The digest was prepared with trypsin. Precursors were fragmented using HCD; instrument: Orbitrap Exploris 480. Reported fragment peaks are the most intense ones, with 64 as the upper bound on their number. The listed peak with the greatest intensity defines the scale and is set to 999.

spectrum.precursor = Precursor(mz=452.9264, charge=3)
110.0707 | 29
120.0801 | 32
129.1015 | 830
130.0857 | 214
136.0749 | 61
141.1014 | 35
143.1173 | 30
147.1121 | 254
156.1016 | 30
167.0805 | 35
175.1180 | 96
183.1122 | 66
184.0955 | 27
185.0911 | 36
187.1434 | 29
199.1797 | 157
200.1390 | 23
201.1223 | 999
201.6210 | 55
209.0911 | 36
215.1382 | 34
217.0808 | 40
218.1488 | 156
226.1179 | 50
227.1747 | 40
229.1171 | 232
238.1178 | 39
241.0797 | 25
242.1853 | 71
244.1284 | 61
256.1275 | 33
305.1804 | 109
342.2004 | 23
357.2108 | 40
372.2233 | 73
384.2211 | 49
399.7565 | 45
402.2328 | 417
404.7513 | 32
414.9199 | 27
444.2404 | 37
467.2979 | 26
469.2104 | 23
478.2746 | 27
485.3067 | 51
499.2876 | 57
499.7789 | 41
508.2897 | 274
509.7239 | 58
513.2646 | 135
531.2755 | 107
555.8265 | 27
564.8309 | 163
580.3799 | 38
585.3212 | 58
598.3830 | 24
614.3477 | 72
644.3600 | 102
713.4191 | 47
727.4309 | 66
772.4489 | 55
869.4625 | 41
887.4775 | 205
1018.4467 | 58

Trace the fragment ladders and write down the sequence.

Precursor (3+) at m/z 452.9264: neutral mass 1355.757 Da.

From a start of water plus a proton (19.018), the y ions read from the C-terminal end:
y1 147.1121: +128.0943 = K
y2 218.1488: +71.0367 = A
y3 305.1804: +87.0316 = S
y4 402.2328: +97.0524 = P
y5 531.2755: +129.0427 = E
y6 644.3600: +113.0845 = L/I
y7 772.4489: +128.0889 = K
y8 887.4775: +115.0286 = D
Taking the last y ion from MH+ leaves 469.29 = unidentified residues

Reading the b ions from the N-terminus, with a proton (1.007) as the start:
b2 229.1171: +228.1098 = a gap, perhaps D + L/I, or E + V, or M + P
b3 342.2004: +113.0833 = L/I
b5 585.3212: +243.1208 = a gap, perhaps D + K, or R + S
b6 713.4191: +128.0979 = K

Given the precursor mass, the b ion at 342.2004 and the y ion at 887.4775 break bonds that are 128.09 apart: K

What the steps support is {228.1098}LKDKLEPSAK; they leave the rest open. Leu and Ile weigh the same, so both are written L.

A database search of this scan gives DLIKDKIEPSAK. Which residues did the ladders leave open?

DL accounts for the 228.1098 gap (calc. 228.111).
The peptide's calculated mass is 1355.766 Da.

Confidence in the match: 0.99
Assignments: 129.10 [y1-18] | 130.09 [y1-17] | 147.11 [y1] | 167.08 [internal PS-18] | 185.09 [internal PS] | 199.18 [internal LI-28] | 200.14 [y2-18] | 201.12 [a2] | 201.62 [y4^2] | 218.15 [y2] | 227.17 [internal LI] | 229.12 [b2] | 238.12 [internal PSA-18] | 242.19 [internal IK] | 244.13 [internal KD] | 256.13 [internal PSA] | 305.18 [y3] | 342.20 [b3] | 357.21 [b6^2] | 372.22 [internal KDK] | 384.22 [y4-18] | 402.23 [y4] | 404.75 [b7-18^2] | 444.24 [y8^2] | 478.27 [b8^2] | 485.31 [internal IKDK] | 499.29 [y9-18^2] | 499.78 [y9-17^2] | 508.29 [y9^2] | 513.26 [y5-18] | 531.28 [y5] | 555.83 [y10-18^2] | 564.83 [y10^2] | 585.32 [b5] | 644.36 [y6] | 713.42 [b6] | 772.45 [y7] | 869.46 [y8-18] | 887.48 [y8]